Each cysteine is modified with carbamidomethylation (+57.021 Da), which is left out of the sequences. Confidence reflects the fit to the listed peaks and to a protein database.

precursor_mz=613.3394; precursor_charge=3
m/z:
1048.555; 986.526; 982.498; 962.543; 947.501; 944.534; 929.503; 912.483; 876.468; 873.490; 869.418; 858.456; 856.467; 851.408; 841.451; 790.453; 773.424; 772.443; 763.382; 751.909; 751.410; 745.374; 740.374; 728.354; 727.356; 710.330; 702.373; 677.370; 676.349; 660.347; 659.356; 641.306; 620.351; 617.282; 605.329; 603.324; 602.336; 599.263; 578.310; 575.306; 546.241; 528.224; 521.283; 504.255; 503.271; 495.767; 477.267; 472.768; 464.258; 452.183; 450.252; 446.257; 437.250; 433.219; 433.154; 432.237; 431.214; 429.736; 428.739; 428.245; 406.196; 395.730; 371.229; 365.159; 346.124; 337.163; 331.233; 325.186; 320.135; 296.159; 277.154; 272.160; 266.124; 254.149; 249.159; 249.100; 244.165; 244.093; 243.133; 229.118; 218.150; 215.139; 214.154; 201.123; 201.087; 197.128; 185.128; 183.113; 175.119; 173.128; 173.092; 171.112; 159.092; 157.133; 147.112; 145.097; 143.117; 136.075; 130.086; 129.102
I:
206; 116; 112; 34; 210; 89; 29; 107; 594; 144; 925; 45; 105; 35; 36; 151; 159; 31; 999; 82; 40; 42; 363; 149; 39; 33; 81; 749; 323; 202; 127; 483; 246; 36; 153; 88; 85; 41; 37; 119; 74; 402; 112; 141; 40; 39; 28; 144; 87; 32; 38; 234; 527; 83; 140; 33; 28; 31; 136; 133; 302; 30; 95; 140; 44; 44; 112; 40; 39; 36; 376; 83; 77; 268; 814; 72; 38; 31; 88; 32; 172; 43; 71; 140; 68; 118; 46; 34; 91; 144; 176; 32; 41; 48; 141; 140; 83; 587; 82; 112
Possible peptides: {"QHALAVGITALSTEDIAK": 0.99}
Modified residues: none | Elemental formula: C80H136N22O27 | Precursor error: +1.0 ppm | Bonds covered: 16 of 17 | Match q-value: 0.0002 | Residues whose order the peaks leave open: Q1-H2
Assigned peaks: 147.112 y1; 218.150 y2; 331.233 y3; 446.257 y4; 575.306 y5; 676.349 y6; 763.382 y7; 876.468 y8; 947.501 y9; 1048.555 y10; 659.356 y13²⁺; 266.124 b2; 337.163 b3; 450.252 b4; 521.283 b5; 620.351 b6; 677.370 b7; 790.453 b8; 395.730 b8²⁺; 962.543 b10; 129.102 y1-H2O; 130.086 y1-NH3; 201.123 y2-NH3; 428.245 y4-H2O; 745.374 y7-H2O; 858.456 y8-H2O; 429.736 y8-H2O²⁺; 929.503 y9-H2O; 249.100 b2-NH3; 320.135 b3-NH3; 432.237 b4-H2O; 433.219 b4-NH3; 503.271 b5-H2O; 504.255 b5-NH3; 602.336 b6-H2O; 603.324 b6-NH3; 660.347 b7-NH3; 772.443 b8-H2O; 773.424 b8-NH3; 873.490 b9-H2O; 437.250 b9-H2O²⁺; 944.534 b10-H2O; 472.768 b10-H2O²⁺; 143.117 internal AV-CO; 145.097 internal TA-CO; 157.133 internal AL-CO; 171.112 internal AV; 173.092 internal TA; 185.128 internal AL; 197.128 internal IT-H2O; 215.139 internal IT; 229.118 internal DI; 254.149 internal GIT-H2O; 272.160 internal GIT; 346.124 internal TED; 371.229 internal VGIT; 431.214 internal LSTE; 433.154 internal STED

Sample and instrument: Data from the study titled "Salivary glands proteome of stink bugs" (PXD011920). Conditions of this sample: material: salivary glands (mature females); extract: soluble protein, trypsin digest. Proteins were digested with trypsin. Measurements were performed with Q Exactive Plus as the instrument.